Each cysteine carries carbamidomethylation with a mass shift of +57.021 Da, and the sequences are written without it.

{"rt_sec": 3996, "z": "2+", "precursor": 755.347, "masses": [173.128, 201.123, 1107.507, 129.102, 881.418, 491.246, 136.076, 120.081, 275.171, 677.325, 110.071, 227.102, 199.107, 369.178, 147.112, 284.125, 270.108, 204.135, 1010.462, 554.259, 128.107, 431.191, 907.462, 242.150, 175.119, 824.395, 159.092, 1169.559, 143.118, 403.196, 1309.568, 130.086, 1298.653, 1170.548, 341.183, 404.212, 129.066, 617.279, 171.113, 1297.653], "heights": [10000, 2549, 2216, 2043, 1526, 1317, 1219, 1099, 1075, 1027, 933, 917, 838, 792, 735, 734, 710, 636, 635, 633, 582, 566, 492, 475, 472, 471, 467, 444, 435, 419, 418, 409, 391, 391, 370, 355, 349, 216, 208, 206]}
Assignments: none
Plausible peptides: none found
Precursor neutral mass: 1508.679 Da

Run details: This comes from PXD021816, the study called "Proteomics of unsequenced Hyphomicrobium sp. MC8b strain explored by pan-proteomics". Biological source: Hyphomicrobium sp. MC8b. Recorded for this sample: strain: MC8b; material: cells; medium: mineral minimal medium; time: exponential phase; genome: PRJEB40967. The peptides come from proteins digested with trypsin. Instrument: Q Exactive HF.